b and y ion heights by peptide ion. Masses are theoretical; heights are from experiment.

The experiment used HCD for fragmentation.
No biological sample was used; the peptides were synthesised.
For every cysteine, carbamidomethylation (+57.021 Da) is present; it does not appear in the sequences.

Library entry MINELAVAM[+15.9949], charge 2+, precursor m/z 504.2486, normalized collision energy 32
166.0532/100 y1, 237.0903/73 y2, 245.1318/11 b2, 336.1588/7 y3,
359.1747/7 b3, 407.1959/4 y4, 488.2173/11 b4, 520.2800/5 y5,
601.3014/5 b5, 672.3385/10 b6, 771.4069/2 b7

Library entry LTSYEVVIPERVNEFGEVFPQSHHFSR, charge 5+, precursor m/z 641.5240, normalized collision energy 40
175.1190/22 y1, 205.1133/1 y3++, 215.1390/17 b2, 262.1510/13 y2,
273.6428/5 y4++, 302.1711/2 b3, 332.4984/4 y8+++, 342.1722/7 y5++,
385.6883/7 y6++, 409.2194/24 y3, 449.7176/7 y7++, 465.2344/9 b4,
498.2439/100 y8++, 546.2783/36 y4, 571.7781/25 y9++, 594.2770/10 b5,
621.3123/4 y10++, 683.3372/20 y5, 693.3454/14 b6, 714.3444/4 y12++,
767.0383/5 y19+++, 770.3693/33 y6, 792.4138/5 b7, 898.4278/16 y7,
995.4806/72 y8, 1142.5490/15 y9, 1150.0538/3 y19++, 1241.6174/3 y10,
1305.6642/5 y22++, 1427.6815/2 y12

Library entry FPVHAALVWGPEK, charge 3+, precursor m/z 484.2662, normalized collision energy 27
147.1128/4 y1, 187.1077/1 y3++, 215.6185/2 y4++, 241.1315/3 b4++,
245.1284/1 b2, 276.1554/1 y2, 276.6501/7 b5++, 308.6581/14 y5++,
312.1686/13 b6++, 344.1969/1 b3, 358.1923/6 y6++, 368.7107/10 b7++,
373.2082/19 y3, 414.7343/1 y7++, 418.2449/2 b8++, 430.2296/59 y4,
481.2558/7 b4, 511.2845/2 b9++, 539.7953/2 b10++, 552.2929/5 b5,
554.3009/27 y10++, 588.3217/1 b11++, 603.8351/9 y11++, 616.3090/100 y5,
623.3300/26 b6, 652.3615/42 y12++, 715.3774/25 y6, 736.4141/51 b7,
828.4614/11 y7, 835.4825/19 b8, 899.4985/6 y8, 970.5356/6 y9,
1021.5618/1 b9, 1078.5833/1 b10, 1107.5946/2 y10

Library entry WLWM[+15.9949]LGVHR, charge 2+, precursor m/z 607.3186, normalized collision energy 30
175.1190/18 y1, 300.1707/39 b2, 312.1779/18 y2, 364.6972/1 y6++,
411.2463/7 y3, 457.7369/64 y7++, 468.2677/42 y4, 486.2500/10 b3,
514.2789/18 y8++, 520.2628/2 b8++, 581.3518/42 y5, 633.2853/7 b4,
728.3872/41 y6, 914.4665/100 y7, 1027.5505/19 y8, 1039.5182/2 b8

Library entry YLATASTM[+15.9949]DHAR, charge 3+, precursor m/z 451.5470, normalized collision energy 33
175.1190/100 y1, 192.1111/3 y3++, 246.1561/36 y2, 277.1547/65 b2,
323.1423/13 y5++, 348.1918/7 b3, 373.6661/31 y6++, 383.2150/67 y3,
417.1822/65 y7++, 452.7007/56 y8++, 498.2419/52 y4, 503.2245/38 y9++,
538.7431/26 y10++, 595.2852/8 y11++, 645.2773/31 y5, 746.3250/32 y6,
833.3571/60 y7, 904.3942/38 y8, 1005.4418/6 y9

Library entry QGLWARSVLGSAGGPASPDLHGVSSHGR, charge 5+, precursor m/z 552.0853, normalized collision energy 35
175.1190/22 y1, 186.0873/12 b2, 232.1404/9 y2, 299.1714/17 b3,
317.1703/3 y9+++, 350.1803/5 y7++, 369.1993/4 y3, 387.8635/10 y11+++,
400.2141/7 b7++, 416.8742/6 y12+++, 418.7097/32 y8++, 449.7483/7 b8++,
456.2314/9 y4, 472.9041/39 y14+++, 475.2518/39 y9++, 485.2507/6 b4,
506.2903/7 b9++, 532.7653/13 y10++, 534.8011/10 b10++, 543.2634/34 y5,
556.2878/4 b5, 578.3171/12 b11++, 581.2916/100 y11++, 620.3100/6 y20+++,
624.8076/81 y12++, 642.3318/23 y6, 642.3464/23 b13++, 660.3262/41 y13++,
670.8571/11 b14++, 682.3435/6 y22+++, 699.3533/66 y7, 708.8525/28 y14++,
737.3633/7 y15++, 765.8740/9 y16++, 799.4210/6 b7, 836.4122/33 y8,
873.4193/6 y19++, 898.4894/9 b8, 1161.5759/7 y11

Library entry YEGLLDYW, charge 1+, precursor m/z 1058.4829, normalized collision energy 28
205.0972/19 y1, 293.1132/39 b2, 350.1347/100 b3, 368.1605/57 y2,
463.2187/71 b4, 483.1874/6 y3, 576.3028/28 b5, 596.2715/17 y4,
691.3297/73 b6, 766.3770/6 y6, 854.3931/17 b7